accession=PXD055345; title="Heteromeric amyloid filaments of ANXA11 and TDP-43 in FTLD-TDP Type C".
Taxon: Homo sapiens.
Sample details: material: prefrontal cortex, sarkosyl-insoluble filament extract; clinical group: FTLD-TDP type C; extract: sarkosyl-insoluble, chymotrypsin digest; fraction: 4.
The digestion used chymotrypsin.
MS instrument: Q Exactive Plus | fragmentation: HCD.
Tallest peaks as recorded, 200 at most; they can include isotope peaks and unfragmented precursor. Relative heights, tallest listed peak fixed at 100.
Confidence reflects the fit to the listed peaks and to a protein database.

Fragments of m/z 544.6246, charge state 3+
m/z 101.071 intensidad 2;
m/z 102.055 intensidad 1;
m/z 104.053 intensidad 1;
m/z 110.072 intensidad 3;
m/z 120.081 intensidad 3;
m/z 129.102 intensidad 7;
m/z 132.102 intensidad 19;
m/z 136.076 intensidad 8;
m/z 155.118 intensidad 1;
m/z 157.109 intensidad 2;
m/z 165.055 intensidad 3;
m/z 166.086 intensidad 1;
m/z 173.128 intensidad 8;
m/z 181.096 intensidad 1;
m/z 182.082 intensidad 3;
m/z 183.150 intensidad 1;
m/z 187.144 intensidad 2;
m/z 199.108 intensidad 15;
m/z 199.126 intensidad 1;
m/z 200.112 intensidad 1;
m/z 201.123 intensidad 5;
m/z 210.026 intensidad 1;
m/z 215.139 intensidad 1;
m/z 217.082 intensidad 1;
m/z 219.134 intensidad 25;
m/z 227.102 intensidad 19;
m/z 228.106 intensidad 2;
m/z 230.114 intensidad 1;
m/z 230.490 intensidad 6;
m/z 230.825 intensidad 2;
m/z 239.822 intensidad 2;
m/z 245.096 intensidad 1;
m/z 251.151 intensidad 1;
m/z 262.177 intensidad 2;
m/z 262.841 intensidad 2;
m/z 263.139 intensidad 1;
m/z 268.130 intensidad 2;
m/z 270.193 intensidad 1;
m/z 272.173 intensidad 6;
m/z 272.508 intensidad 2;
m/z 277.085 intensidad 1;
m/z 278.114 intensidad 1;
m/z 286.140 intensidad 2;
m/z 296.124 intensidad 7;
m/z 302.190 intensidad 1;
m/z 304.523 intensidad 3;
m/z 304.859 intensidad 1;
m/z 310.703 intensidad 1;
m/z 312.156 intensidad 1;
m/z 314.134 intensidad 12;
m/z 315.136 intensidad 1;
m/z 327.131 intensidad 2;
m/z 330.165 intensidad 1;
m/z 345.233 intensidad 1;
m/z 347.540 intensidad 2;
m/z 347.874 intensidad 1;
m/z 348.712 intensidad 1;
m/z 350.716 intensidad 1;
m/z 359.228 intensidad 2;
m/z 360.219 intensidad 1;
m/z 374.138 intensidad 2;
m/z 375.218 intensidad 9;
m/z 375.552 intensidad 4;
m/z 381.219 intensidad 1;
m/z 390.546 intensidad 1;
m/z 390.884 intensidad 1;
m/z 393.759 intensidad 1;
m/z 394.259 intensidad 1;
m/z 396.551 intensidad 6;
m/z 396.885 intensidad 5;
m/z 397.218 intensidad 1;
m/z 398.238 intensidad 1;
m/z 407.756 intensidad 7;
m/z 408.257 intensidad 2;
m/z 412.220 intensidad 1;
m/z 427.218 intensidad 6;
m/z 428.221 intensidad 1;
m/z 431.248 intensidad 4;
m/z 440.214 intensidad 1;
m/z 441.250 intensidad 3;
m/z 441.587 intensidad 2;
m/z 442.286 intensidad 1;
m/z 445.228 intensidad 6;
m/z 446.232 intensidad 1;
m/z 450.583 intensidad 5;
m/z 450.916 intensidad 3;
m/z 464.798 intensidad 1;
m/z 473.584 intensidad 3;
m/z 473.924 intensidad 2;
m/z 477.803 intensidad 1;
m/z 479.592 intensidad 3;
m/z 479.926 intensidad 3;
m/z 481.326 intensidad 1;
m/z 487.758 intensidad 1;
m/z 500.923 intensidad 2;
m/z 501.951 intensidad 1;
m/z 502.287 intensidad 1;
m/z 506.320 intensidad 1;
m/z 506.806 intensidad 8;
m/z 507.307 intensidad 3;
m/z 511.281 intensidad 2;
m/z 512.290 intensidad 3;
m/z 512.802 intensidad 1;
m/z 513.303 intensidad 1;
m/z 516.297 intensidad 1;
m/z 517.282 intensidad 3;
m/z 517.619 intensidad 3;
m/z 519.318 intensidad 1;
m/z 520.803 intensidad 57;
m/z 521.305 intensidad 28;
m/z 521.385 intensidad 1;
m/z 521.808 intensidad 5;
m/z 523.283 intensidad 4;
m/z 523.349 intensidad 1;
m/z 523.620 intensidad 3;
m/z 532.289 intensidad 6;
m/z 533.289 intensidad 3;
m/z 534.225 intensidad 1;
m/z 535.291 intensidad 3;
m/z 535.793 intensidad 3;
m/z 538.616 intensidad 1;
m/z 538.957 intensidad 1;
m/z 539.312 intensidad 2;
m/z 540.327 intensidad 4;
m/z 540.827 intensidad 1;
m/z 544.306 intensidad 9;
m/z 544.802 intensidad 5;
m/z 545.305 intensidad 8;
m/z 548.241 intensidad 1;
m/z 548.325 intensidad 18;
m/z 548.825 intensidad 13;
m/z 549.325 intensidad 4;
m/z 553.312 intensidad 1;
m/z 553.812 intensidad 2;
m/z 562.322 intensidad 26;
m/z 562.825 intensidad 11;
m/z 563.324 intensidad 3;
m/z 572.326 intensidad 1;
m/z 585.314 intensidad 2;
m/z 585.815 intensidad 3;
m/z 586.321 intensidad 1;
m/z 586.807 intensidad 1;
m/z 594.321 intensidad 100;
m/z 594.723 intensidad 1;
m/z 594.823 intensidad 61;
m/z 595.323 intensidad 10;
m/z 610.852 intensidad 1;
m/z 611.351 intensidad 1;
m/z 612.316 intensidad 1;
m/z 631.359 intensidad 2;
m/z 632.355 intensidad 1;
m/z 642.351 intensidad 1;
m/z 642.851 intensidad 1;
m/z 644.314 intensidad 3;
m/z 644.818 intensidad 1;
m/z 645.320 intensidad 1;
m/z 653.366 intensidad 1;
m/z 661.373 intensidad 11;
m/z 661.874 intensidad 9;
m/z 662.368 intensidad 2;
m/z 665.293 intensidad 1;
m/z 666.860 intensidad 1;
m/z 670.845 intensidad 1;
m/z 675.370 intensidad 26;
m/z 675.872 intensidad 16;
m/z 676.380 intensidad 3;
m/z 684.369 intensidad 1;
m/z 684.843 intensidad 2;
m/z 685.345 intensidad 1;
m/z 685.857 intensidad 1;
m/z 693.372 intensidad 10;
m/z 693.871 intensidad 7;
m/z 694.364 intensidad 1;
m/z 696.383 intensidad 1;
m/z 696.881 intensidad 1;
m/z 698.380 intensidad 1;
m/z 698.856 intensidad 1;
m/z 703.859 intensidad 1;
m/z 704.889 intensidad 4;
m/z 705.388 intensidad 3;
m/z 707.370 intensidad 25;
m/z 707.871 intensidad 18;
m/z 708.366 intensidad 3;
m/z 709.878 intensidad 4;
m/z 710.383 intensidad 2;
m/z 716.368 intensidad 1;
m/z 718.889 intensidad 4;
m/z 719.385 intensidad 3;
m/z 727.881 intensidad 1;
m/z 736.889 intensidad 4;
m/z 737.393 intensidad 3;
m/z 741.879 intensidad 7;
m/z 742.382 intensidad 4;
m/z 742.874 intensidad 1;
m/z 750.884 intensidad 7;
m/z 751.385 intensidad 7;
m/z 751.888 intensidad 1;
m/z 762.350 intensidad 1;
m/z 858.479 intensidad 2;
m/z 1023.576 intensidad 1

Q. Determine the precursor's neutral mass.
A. 1630.852 Da, found by subtracting 1.00728 from the m/z and multiplying the difference by 3.

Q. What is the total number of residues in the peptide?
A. A total of 14 residues.

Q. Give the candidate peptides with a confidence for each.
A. RLPRPPPPEM[+15.9949]PESL
Conf.: secure

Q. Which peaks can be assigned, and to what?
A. Imm-E 102.06, Imm-M 104.05, y1 132.10, int. PE-CO 199.11, int. PE-CO+i 200.11, y2-H2O 201.12, int. ES 217.08, y2 219.13, int. PE 227.10, int. PE+i 228.11, int. M[+15.9949]P 245.10, b4^2 262.18, b2 270.19, int. EM[+15.9949] 277.09, int. PES-H2O 296.12, b5-NH3^2 302.19, b5^2 310.70, int. PES 314.13, int. PES+i 315.14, y3-H2O 330.17, b6-NH3^2 350.72, b6^2 359.23, int. PEM[+15.9949] 374.14, b7^2 407.76, b7^2+i 408.26, y4-H2O 427.22, y4-H2O+i 428.22, y4 445.23, y4+i 446.23, b4-NH3 506.32, b9-NH3^2 512.29, b9^2 520.80, b9^2+i 521.31, b9^2+2i 521.81, b4 523.35, parent-H2O^3 538.62, b10-H2O^2 585.31, b10-H2O^2+i 585.82, b10-H2O^2+2i 586.32, b10^2 594.32, b10^2+i 594.82, b10^2+2i 595.32, int. PPPPEM[+15.9949] 665.29, b12-NH3^2 698.86, b12^2 707.37, b12^2+i 707.87, b13-H2O^2 741.88, b13-H2O^2+i 742.38, b13^2 750.88, b13^2+i 751.39, b13^2+2i 751.89, b9-NH3 1023.58

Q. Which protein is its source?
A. Solute carrier family 25 member 3 (SLC25A3, Q00325), residues 341 to 354.

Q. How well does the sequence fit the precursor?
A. The theoretical m/z is 544.6240, which gives an error of +1.1 ppm.

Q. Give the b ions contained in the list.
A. b2, b4, b5, b6, b7, b9, b10, b12 and b13.